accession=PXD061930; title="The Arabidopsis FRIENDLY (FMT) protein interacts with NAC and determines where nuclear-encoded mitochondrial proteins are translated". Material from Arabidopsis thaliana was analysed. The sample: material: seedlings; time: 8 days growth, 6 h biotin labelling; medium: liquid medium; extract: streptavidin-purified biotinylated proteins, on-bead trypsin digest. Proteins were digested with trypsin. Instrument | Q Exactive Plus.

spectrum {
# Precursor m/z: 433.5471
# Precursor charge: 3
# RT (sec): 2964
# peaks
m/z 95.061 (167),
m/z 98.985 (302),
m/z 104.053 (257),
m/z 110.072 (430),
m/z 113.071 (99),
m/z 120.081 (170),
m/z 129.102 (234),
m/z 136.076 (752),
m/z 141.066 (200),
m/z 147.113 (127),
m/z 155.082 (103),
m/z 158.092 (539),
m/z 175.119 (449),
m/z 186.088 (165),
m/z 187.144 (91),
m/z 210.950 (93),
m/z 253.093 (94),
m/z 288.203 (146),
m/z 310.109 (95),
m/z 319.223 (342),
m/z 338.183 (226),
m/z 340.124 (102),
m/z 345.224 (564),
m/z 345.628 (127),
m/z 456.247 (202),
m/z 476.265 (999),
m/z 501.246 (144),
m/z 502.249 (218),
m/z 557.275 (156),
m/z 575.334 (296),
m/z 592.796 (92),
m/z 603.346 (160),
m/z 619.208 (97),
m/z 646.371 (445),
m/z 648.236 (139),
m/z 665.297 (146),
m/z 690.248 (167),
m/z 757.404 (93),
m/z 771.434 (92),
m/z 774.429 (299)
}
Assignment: NASDHQAVMGLR
Estimated confidence: confident
PTMs: none | Residues the ladder does not order: S3-D4
Fragment annotation: 476.27 y4; 345.22 y3; 158.09 a2; 175.12 y1; 646.37 y6; 110.07 imm. H; 774.43 y7; 575.33 y5; 104.05 imm. M; 456.25 y8^2; 186.09 b2; 557.28 y10^2; 288.20 y2; 340.12 int(SDH); 253.09 int(DH); 757.40 y7-NH3; 592.80 y11^2